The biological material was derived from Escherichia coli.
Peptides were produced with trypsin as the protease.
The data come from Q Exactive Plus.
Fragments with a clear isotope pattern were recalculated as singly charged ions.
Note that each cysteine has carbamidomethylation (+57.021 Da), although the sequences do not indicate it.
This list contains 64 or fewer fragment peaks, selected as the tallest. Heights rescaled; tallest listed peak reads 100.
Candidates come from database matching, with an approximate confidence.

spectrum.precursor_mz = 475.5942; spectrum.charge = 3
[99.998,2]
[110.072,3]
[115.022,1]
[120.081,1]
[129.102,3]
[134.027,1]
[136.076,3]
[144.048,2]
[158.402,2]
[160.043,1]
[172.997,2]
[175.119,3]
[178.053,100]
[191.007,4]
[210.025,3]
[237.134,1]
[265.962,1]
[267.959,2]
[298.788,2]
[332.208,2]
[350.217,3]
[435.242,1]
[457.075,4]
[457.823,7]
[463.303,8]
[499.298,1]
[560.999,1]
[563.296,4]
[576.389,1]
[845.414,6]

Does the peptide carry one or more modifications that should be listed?
Yes: oxidation on M12.

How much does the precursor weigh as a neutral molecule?
1423.761 Da, calculated as (m/z − 1.00728) × 3.

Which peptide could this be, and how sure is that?
HVLIIGGGDGAM[+15.9949]LR [firm, 99%]

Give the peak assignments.
| m/z | ion |
|---|---|
| 463.303 | b4 |
| 563.296 | y5 |
| 110.072 | imm. H |
| 175.119 | y1 |
| 350.217 | b3 |
| 332.208 | b3-H2O |
| 237.134 | b2 |
| 499.298 | y5-CH4SO |
| 576.389 | b5 |
| 435.242 | y3 |

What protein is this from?
Polyamine aminopropyltransferase (speE, P66834), residues 80 to 93.

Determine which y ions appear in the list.
y1, y3 and y5.

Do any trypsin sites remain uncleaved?
None present.